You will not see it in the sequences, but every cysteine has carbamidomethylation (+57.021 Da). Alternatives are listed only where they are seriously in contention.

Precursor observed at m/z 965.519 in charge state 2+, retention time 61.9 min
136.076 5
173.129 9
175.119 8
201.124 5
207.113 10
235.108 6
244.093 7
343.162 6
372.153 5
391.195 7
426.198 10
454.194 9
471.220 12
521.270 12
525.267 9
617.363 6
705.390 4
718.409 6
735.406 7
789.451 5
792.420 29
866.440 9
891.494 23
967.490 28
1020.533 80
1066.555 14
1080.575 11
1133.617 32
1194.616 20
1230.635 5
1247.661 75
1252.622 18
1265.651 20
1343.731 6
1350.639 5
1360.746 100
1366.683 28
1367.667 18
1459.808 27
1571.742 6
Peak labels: 175.119: y1 +R, 705.390: y7, 792.420: y8 +S, 891.494: y9 +V, 1020.533: y10 +E, 1133.617: y11 +I, 1247.661: y12 +N, 1360.746: y13 +L, 1459.808: y14 +V, 471.220: b5, 1230.635: y12-NH3, 454.194: b5-NH3, 1366.683: b14-NH3, 173.129: int(SL-CO), 201.124: int(SL), 244.093: int(NE), 343.162: int(NEV), 372.153: int(GANE)
Best match: VGANEVLNIEVSSATSLAR
Confidence: very high
Other candidates: none
Modifications: none; Share of listed intensity explained: 66%; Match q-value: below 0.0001; Source protein: TrkA N-terminal domain protein (FUT82_11410, A0A0B7GW98); Neutral mass: 1929.023 Da
Another precursor seems to contribute: SFTDINGENYATLISER (2+), giving 235.108: b2, 391.195: y3, 617.363: y5, 718.409: y6, 789.451: y7, 1066.555: y9, 1252.622: y11

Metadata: Recorded for this sample: organism: Treponema phagedenis; material: cell pellet. Digestion enzyme: trypsin. Acquisition was done on Q Exactive.